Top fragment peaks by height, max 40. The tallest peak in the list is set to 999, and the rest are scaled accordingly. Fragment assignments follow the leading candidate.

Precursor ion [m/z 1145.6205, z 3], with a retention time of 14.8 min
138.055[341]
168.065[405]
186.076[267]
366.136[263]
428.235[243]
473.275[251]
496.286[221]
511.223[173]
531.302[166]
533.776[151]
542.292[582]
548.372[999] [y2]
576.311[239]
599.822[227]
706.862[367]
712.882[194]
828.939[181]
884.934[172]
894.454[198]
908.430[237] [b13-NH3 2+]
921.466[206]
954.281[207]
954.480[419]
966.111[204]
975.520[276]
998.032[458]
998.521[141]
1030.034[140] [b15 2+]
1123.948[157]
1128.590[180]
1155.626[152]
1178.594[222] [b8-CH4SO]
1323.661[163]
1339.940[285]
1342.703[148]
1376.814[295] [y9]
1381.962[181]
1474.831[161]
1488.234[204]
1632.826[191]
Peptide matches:
1. (tmtpro)-VVSM(ox)DENFHPLNELIPLVYIQDPK(tmtpro), 0.60
Observed mass: 3433.840 Da

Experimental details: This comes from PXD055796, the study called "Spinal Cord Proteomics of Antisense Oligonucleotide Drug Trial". The sample was prepared from Homo sapiens. The sample: run type: fraction series; material: spinal cord tissue; extract: high-pH reversed-phase peptide fraction; fraction: 06. Cleaved with trypsin. Setup: Orbitrap Astral, HCD.